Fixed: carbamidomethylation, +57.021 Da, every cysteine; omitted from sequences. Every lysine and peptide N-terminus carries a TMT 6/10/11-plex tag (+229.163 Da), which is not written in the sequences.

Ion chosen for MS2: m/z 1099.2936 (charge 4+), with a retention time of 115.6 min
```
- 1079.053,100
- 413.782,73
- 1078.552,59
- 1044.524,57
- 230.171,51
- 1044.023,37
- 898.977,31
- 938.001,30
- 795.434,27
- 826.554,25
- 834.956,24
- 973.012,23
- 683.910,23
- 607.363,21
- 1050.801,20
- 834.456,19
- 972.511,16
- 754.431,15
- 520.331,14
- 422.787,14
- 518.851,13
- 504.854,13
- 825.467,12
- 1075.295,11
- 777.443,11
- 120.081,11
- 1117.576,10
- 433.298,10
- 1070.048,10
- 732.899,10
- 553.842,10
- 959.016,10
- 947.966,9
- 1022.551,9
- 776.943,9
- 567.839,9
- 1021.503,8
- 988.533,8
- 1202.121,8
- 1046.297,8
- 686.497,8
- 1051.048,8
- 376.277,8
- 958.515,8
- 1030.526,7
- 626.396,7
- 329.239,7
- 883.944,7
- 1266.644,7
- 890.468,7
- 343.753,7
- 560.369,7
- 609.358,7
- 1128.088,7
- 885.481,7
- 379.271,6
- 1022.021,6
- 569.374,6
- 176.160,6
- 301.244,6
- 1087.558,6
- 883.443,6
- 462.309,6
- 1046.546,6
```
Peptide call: VKAS(ph)PITNDGEDEFVPS(ph)DGLDKDEYAFSSGK [99%]
Modifications: phosphorylation on S4 and phosphorylation on S17
Molecular formula: C176[13C]16H299N39[15N]4O69P2
Precursor error: +8.0 ppm
Bond coverage: 18 of 30
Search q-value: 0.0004
Neutral mass: 4393.145 Da
Order taken from the database: S4-I6, T7-D9, G10-D12, V15-D18, G19-D21, K22-D23
Annotated peaks: [(1079.053, "y16-H3PO4++ M+1"), (413.782, "b4-H3PO4++"), (1078.552, "y16-H3PO4++"), (230.171, "intact tag"), (898.977, "b13-H3PO4++"), (938.001, "y13++"), (795.434, "y10++"), (826.554, "b4-H3PO4"), (834.956, "b12-H3PO4++ M+1"), (973.012, "b14-H3PO4++ M+1"), (683.910, "b9-H3PO4++"), (607.363, "y4"), (834.456, "b12-H3PO4++"), (972.511, "b14-H3PO4++"), (754.431, "y5"), (520.331, "y3"), (518.851, "b6-H3PO4++"), (825.467, "y6"), (777.443, "b11-H3PO4++ M+1"), (120.081, "Imm-F"), (1117.576, "y8"), (433.298, "y2"), (732.899, "b9++"), (947.966, "b13++"), (776.943, "b11-H3PO4++"), (567.839, "b6++"), (1021.503, "b14++"), (988.533, "y7"), (686.497, "b2"), (376.277, "y1"), (626.396, "b8-H3PO4++"), (329.239, "b1"), (883.944, "b12++ M+1"), (343.753, "b2++"), (609.358, "b7-H2O++"), (1128.088, "y17-H3PO4++"), (379.271, "b3++"), (569.374, "b7-H3PO4++"), (301.244, "a1"), (883.443, "b12++"), (462.309, "b5-H3PO4++")]

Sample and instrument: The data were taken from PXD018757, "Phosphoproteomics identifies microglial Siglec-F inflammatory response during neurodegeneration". The sample was taken from Mus musculus. enzyme=trypsin. Fragmentation technique: HCD.